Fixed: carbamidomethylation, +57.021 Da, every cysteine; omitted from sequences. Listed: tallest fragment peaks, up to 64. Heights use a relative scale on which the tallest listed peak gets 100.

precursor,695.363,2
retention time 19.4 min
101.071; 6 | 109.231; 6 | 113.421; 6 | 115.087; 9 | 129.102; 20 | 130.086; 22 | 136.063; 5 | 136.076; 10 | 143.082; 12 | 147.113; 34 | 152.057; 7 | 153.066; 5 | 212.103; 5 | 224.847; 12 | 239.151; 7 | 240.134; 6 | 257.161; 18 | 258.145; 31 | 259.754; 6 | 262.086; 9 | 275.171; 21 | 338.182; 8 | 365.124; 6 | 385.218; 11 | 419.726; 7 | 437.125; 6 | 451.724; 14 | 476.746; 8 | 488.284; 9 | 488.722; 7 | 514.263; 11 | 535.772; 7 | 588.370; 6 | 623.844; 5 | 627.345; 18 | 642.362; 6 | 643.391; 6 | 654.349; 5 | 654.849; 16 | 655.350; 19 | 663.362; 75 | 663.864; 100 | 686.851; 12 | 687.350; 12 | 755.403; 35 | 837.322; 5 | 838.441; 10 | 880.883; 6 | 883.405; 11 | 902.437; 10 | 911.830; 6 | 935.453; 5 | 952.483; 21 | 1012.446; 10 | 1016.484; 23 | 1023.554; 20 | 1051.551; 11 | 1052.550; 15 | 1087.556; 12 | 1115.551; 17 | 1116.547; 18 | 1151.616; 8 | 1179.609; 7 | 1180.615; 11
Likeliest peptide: RVEELQM(ox)NVQK 99%
Modified residues: oxidation on M7
Elemental formula: C57H100N18O20S
Theoretical neutral mass: 1388.7082 Da
Matched intensity: 66%
Backbone bonds with an ion: 8 of 10
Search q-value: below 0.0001
Order not fixed by the main ion series: R1-E3
Fragment assignments:
101.071; 6 [immonium Q] | 109.231; 6 [?] | 113.421; 6 [?] | 115.087; 9 [?] | 129.102; 20 [y1-H2O+] | 130.086; 22 [y1-NH3+] | 136.063; 5 [?] | 136.076; 10 [?] | 143.082; 12 [?] | 147.113; 34 [y1+] | 152.057; 7 [?] | 153.066; 5 [?] | 212.103; 5 [?] | 224.847; 12 [?] | 239.151; 7 [b2-NH3+] | 240.134; 6 [?] | 257.161; 18 [y2-H2O+] | 258.145; 31 [y2-NH3+] | 259.754; 6 [?] | 262.086; 9 [?] | 275.171; 21 [y2+] | 338.182; 8 [?] | 365.124; 6 [?] | 385.218; 11 [b3+] | 419.726; 7 [?] | 437.125; 6 [?] | 451.724; 14 [b7++] | 476.746; 8 [?] | 488.284; 9 [y4+] | 488.722; 7 [?] | 514.263; 11 [b4+] | 535.772; 7 [?] | 588.370; 6 [?] | 623.844; 5 [?] | 627.345; 18 [b5+] | 642.362; 6 [?] | 643.391; 6 [?] | 654.349; 5 [?] | 654.849; 16 [?] | 655.350; 19 [?] | 663.362; 75 [p-CH4SO++] | 663.864; 100 [p-CH4SO++ iso1] | 686.851; 12 [p-NH3++] | 687.350; 12 [p-NH3++ iso1] | 755.403; 35 [b6+] | 837.322; 5 [?] | 838.441; 10 [b7-CH4SO+] | 880.883; 6 [?] | 883.405; 11 [?] | 902.437; 10 [b7+] | 911.830; 6 [?] | 935.453; 5 [?] | 952.483; 21 [b8-CH4SO+] | 1012.446; 10 [?] | 1016.484; 23 [b8+] | 1023.554; 20 [?] | 1051.551; 11 [b9-CH4SO+] | 1052.550; 15 [?] | 1087.556; 12 [a9+] | 1115.551; 17 [b9+] | 1116.547; 18 [y9-H2O+] | 1151.616; 8 [?] | 1179.609; 7 [b10-CH4SO+] | 1180.615; 11 [?]

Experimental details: Digestion: trypsin. MS instrument: Q Exactive HF | fragmentation: HCD.